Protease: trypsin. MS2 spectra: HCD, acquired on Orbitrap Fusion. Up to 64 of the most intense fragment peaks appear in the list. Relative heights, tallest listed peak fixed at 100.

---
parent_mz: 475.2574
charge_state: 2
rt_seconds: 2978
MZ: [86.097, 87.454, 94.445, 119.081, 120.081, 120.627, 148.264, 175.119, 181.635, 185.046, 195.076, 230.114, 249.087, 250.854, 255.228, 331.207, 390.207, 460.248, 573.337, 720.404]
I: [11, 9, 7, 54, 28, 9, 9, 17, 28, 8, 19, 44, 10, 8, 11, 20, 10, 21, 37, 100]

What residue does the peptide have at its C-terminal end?
That is arginine (R).

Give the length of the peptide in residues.
Its length is 8 residues.

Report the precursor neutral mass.
In daltons, 948.500, from (m/z − 1.00728) × 2.

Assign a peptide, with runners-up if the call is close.
1) TQFLEVGR [very strong]

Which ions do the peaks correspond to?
[(720.404, "y6"), (230.114, "b2"), (573.337, "y5"), (120.081, "Imm-F"), (460.248, "y4"), (331.207, "y3"), (175.119, "y1"), (86.097, "Imm-L/I")]

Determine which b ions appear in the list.
b2.

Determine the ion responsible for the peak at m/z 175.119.
m/z 175.119 is y1: the last residue (R), charge 1+.

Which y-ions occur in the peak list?
y1, y3, y4, y5 and y6.